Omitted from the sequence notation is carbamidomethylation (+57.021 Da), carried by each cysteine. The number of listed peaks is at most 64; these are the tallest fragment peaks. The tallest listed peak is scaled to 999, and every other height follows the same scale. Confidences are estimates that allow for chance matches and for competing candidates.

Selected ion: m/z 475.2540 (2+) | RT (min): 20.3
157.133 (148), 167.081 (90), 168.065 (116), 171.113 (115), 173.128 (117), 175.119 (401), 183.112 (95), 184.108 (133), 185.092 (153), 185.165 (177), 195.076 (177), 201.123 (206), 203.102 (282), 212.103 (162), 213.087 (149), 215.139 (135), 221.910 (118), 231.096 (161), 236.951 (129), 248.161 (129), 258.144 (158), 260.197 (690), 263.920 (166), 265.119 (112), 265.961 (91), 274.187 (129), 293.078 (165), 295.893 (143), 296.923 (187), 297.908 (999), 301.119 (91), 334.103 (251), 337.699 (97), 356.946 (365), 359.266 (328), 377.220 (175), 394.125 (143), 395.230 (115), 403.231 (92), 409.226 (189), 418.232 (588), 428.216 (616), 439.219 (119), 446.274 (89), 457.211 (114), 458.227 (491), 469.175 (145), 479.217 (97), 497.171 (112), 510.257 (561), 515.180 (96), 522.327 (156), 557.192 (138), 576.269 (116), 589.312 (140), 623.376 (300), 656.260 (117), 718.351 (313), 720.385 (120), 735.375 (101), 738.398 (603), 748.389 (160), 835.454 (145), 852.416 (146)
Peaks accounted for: 260.197: y2 | 359.266: y3 | 522.327: y4 | 623.376: y5 | 738.398: y6 | 835.454: y7 | 418.232: y7++ | 212.103: b2 | 720.385: y6-H2O | 409.226: y7-H2O++ | 195.076: b2-NH3 | 184.108: a2 | 576.269: internal PDTYV
Assignment: NPDTYVLK, 99%
Modified residues: none
Matched intensity: 28%
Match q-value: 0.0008
Measured neutral mass: 948.493 Da
Stretches of unproven order: L7-K8

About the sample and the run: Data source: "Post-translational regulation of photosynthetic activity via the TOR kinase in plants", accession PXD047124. The sample analysed here came from Nicotiana benthamiana. Conditions of this sample: material: leaf; treatment: biotin labelling; time: 2 h; extract: streptavidin enrichment of biotinylated proteins. The peptides come from proteins digested with trypsin. Measured on Q Exactive (HCD).